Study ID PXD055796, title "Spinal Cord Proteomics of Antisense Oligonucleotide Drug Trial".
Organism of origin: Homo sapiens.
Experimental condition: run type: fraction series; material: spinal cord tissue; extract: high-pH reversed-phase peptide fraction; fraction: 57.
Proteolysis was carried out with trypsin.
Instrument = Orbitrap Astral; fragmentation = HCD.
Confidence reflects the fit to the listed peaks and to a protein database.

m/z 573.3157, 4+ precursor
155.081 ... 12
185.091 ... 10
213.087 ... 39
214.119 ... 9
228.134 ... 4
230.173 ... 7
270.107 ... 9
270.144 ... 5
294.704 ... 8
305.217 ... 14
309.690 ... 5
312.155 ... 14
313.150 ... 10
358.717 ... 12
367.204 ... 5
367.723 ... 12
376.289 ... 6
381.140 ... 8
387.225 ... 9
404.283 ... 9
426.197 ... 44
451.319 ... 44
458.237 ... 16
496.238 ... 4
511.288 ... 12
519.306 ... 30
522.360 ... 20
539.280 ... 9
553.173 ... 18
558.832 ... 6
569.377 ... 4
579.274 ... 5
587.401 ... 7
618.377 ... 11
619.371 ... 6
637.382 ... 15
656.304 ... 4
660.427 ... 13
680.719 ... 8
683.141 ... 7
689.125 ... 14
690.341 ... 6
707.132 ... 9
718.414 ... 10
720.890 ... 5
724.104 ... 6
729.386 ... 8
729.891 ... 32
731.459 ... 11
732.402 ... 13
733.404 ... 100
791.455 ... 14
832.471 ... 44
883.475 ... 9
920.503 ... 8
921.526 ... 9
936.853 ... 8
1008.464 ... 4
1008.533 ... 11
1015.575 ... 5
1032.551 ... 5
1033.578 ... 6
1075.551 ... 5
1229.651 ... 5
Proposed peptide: (+304.21)-VDVDVPDVNIEGPDAK(+304.21), 0.99
Chemical formula: C88[13C]14H166N20[15N]4O34
Theoretical neutral mass: 2289.2349 Da
Explained intensity: 66%
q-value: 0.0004
Source protein: Neuroblast differentiation-associated protein AHNAK (AHNAK, Q09666)
Organism: Homo sapiens
Observed mass: 2289.234 Da
Ions assigned:
155.081 ... 12 internal GP
185.091 ... 10 internal PD-CO
213.087 ... 39 internal PD
214.119 ... 9 internal VN
228.134 ... 4 internal NI
230.173 ... 7 unknown
270.107 ... 9 internal GPD
270.144 ... 5 unknown
294.704 ... 8 unknown
305.217 ... 14 whole tag
309.690 ... 5 unknown
312.155 ... 14 internal DVP
313.150 ... 10 unknown
358.717 ... 12 y4-H2O²⁺
367.204 ... 5 unknown
367.723 ... 12 y4²⁺
376.289 ... 6 a1
381.140 ... 8 unknown
387.225 ... 9 y5-H2O²⁺
404.283 ... 9 b1
426.197 ... 44 internal PDVN
451.319 ... 44 y1
458.237 ... 16 unknown
496.238 ... 4 unknown
511.288 ... 12 unknown
519.306 ... 30 b2
522.360 ... 20 y2
539.280 ... 9 internal PDVNI
553.173 ... 18 unknown
558.832 ... 6 unknown
569.377 ... 4 unknown
579.274 ... 5 unknown
587.401 ... 7 unknown
618.377 ... 11 b3
619.371 ... 6 y3-H2O
637.382 ... 15 y3
656.304 ... 4 unknown
660.427 ... 13 unknown
680.719 ... 8 unknown
683.141 ... 7 unknown
689.125 ... 14 unknown
690.341 ... 6 unknown
707.132 ... 9 unknown
718.414 ... 10 unknown
720.890 ... 5 y11-H2O²⁺
724.104 ... 6 unknown
729.386 ... 8 unknown
729.891 ... 32 y11²⁺
731.459 ... 11 unknown
732.402 ... 13 unknown
733.404 ... 100 b4
791.455 ... 14 y5
832.471 ... 44 b5
883.475 ... 9 unknown
920.503 ... 8 y6
921.526 ... 9 unknown
936.853 ... 8 unknown
1008.464 ... 4 unknown
1008.533 ... 11 unknown
1015.575 ... 5 y7-H2O
1032.551 ... 5 unknown
1033.578 ... 6 y7
1075.551 ... 5 unknown
1229.651 ... 5 y9-NH3